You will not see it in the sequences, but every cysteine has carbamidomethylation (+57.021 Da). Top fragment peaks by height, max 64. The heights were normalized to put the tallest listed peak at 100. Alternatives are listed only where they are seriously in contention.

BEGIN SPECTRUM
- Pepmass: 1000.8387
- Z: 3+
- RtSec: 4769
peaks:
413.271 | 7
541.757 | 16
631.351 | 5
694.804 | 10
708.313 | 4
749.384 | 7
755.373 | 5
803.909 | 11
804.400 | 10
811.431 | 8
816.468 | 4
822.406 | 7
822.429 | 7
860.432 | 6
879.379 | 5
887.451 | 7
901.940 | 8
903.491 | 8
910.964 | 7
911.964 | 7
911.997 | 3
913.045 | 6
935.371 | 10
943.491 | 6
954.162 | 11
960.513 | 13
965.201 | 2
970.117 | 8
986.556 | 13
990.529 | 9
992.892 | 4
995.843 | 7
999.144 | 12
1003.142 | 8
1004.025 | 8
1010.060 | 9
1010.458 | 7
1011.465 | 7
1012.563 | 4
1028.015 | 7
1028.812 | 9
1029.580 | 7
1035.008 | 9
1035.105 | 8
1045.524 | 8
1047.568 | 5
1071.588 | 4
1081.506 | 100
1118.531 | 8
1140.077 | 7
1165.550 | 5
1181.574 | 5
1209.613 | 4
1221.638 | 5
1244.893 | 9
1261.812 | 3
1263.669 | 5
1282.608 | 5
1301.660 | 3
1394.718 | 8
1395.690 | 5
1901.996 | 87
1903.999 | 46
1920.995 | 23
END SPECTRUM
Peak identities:
1081.506	y9
1394.718	y12
708.313	b6
803.909	b15²⁺
860.432	b16²⁺
910.964	b17²⁺
960.513	b18²⁺
1901.996	b18-H2O
Likeliest peptide: KTAEDYLGQTVTEAVITVPAYFNDAQR [toss-up]

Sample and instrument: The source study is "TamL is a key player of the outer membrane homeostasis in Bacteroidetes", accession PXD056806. The biological source of the sample is Flavobacterium johnsoniae. Proteolysis was carried out with trypsin. The peptides were measured on timsTOF Pro.